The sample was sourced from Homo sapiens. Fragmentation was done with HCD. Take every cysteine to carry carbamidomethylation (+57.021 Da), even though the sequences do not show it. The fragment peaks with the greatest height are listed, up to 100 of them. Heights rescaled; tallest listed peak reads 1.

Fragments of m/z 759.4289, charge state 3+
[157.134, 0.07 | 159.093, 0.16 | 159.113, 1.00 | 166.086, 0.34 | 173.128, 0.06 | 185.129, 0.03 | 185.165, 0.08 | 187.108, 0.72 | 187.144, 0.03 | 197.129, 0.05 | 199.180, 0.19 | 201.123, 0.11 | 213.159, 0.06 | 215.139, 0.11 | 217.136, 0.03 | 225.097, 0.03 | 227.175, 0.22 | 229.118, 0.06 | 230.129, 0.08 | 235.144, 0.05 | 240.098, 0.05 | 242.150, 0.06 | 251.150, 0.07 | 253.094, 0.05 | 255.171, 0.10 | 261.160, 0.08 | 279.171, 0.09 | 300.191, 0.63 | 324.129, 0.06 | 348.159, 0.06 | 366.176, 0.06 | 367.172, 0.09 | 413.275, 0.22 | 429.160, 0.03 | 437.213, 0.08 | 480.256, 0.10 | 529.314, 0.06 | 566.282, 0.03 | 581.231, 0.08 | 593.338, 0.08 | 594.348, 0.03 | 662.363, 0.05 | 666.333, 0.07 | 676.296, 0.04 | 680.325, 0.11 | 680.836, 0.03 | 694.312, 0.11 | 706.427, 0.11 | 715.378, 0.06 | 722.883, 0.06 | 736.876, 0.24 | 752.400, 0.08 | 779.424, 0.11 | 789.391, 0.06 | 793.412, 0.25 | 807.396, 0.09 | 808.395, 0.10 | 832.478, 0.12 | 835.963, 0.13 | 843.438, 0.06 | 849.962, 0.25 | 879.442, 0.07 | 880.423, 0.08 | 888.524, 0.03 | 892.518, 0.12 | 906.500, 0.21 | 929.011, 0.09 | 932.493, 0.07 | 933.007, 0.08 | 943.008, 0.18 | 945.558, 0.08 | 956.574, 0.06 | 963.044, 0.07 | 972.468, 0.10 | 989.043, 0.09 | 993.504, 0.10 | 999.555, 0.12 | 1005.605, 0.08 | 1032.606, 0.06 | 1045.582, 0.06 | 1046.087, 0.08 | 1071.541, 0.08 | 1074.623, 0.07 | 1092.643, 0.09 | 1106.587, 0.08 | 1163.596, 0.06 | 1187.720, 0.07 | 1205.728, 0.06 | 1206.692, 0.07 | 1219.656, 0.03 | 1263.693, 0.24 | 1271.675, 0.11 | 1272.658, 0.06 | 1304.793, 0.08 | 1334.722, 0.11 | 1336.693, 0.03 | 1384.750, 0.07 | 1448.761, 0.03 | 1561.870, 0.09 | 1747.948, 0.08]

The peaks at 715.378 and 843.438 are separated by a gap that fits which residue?
The residue mass of glutamine (Q) is 128.059, which matches the gap of 128.060.

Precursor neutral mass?
2275.265 Da; that is (m/z − 1.00728) times 3.

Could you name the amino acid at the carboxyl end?
F, phenylalanine.

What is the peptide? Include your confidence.
SVLLITQHLSLVEQADHILF 99%

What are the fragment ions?
a2	159.113
y1	166.086
internal LS-CO	173.128
internal VL-CO	185.165
b2	187.108
internal IT-CO	187.144
internal IT-H2O	197.129
internal LL-CO	199.180
internal LS	201.123
internal VL	213.159
internal IT	215.139
internal DH-CO	225.097
internal LL	227.175
internal VE	229.118
internal HL	251.150
internal DH	253.094
y2-H2O	261.160
y2	279.171
b3	300.191
internal ADH	324.129
internal DHI	366.176
internal TQH	367.172
b4	413.275
internal ADHI	437.213
internal ITQH	480.256
y4	529.314
y6	715.378
y13-H2O++	752.400
y7	843.438
b8	892.518
y16++	932.493
b17++	943.008
y8	972.468
y17++	989.043
b18++	999.555
b9	1005.605
y18++	1045.582
y18++ isotope	1046.087
y9	1071.541
b10-H2O	1074.623
b10	1092.643
b11-H2O	1187.720
b11	1205.728
y11	1271.675
b12	1304.793
y12	1384.750
b14	1561.870
b16	1747.948

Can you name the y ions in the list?
y1, y2, y4, y6, y7, y8, y9, y11, y12, y16, y17 and y18.